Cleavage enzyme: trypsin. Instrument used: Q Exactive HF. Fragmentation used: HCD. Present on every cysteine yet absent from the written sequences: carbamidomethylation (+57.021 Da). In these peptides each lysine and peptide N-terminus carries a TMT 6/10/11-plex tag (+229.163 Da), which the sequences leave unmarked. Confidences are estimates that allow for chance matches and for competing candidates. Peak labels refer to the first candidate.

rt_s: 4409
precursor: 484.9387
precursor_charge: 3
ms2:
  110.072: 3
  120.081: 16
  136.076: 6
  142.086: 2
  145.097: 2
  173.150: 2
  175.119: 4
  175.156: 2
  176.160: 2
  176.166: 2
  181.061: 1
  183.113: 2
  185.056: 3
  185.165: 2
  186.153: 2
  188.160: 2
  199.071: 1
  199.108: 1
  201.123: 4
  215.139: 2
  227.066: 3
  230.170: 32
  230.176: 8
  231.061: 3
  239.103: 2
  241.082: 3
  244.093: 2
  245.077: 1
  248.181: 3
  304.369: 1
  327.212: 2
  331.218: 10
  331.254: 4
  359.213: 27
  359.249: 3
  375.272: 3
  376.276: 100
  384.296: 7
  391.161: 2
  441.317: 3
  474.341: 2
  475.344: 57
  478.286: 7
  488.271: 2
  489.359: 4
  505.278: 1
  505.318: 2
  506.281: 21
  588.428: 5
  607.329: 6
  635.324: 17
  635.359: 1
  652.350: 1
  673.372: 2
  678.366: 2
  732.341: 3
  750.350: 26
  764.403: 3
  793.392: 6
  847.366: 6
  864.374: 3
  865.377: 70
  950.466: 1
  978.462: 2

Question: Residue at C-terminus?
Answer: Lysine, written K.

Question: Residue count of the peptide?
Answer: 8 residues long.

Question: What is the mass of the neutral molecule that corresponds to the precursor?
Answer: 1451.794 Da. Working: subtract the proton mass 1.00728 from the m/z, then multiply by 3.

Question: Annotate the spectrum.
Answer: y1 (376.276) | b5 (865.377) | y2 (475.344) | tag ion (230.170) | b1 (359.213) | b4 (750.350) | b2 (506.281) | b3 (635.324) | immonium F (120.081) | a1 (331.218) | a2 (478.286) | a3 (607.329) | b5-H2O (847.366) | y3 (588.428) | int(DD) (231.061) | y1-NH3 (359.249) | b4-H2O (732.341) | int(ED-H2O) (227.066) | b6 (978.462) | b2-H2O (488.271) | a6 (950.466) | int(ED) (245.077)

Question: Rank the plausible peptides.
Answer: EFEDDLVK, probability 0.99

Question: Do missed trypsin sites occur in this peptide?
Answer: No, none.

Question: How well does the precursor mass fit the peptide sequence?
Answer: Calc. m/z 484.9377, error +2.0 ppm.

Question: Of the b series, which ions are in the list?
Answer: b1, b2, b3, b4, b5 and b6.